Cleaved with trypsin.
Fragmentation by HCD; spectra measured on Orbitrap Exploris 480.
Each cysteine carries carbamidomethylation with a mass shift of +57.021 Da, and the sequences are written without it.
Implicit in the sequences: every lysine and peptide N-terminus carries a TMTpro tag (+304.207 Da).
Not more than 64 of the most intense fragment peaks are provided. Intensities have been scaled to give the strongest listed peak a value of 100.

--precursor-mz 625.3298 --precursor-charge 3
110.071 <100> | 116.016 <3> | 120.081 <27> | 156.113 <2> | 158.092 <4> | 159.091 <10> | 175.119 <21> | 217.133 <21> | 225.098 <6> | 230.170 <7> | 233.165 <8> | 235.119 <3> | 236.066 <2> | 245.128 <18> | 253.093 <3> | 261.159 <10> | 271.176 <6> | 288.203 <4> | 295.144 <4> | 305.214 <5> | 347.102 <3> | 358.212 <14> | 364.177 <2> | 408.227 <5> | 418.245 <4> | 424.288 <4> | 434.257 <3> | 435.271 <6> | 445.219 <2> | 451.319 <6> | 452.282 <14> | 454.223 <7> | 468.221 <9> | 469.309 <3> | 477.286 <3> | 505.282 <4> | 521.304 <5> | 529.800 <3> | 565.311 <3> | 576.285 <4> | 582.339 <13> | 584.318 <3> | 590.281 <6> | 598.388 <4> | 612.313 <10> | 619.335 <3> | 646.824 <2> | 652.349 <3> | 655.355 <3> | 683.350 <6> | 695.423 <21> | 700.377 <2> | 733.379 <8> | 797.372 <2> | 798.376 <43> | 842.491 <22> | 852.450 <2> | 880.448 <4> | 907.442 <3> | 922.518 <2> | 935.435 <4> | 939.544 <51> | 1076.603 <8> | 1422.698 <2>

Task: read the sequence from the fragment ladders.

Precursor (3+) at m/z 625.3298: neutral mass 1872.968 Da.

y-ion ladder, read starting at the C-terminus, from H2O plus a proton (19.018):
y1 175.119: +156.101 = R
y2 288.203: +113.084 = L/I
y3 435.271: +147.068 = F
y4 582.339: +147.068 = F
y5 695.423: +113.084 = L/I
y6 842.491: +147.068 = F
y7 939.544: +97.053 = P
y8 1076.603: +137.059 = H
y ion 1422.698: +346.095 = a gap that could be C(+57.02) + W
Beyond the last y ion, up to the whole peptide (MH+): 451.28 = F with the terminal +304.21

The b ladder begins at 1.007 (a proton) and is read from the N-terminus:
b1 452.282: +451.275 = F with the terminal +304.21
b2 612.313: +160.031 = C(+57.02)
b3 683.350: +71.037 = A
b4 798.376: +115.026 = D
b5 935.435: +137.059 = H

The peptide assignment is FCADHPFLFFIR, for which the calculated mass is 1872.967 Da. The steps do not tell L from I, so the letters chosen there are not shown by the ladders.

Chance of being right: 99%
Interpreted peaks: imm(H) 110.07, imm(F) 120.08, y1-17 158.09, y1 175.12, internal PF-28 217.13, internal DH-28 225.10, internal FL-28 233.17, internal HP 235.12, internal PF 245.13, internal DH 253.09, internal FL 261.16, y2-17 271.18, y2 288.20, internal FF 295.14, tag ion 305.21, internal CAD 347.10, internal PFL 358.21, internal FLF 408.23, y3-17 418.25, a1 424.29, y3 435.27, b1 452.28, b5^2 468.22, internal PFLF 505.28, y4-17 565.31, y4 582.34, a2 584.32, b7^2 590.28, b2 612.31, b8^2 646.82, internal PFLFF 652.35, a3 655.36, b3 683.35, y5 695.42, b4 798.38, y6 842.49, a5 907.44, y7-17 922.52, b5 935.44, y7 939.54, y8 1076.60, y11 1422.70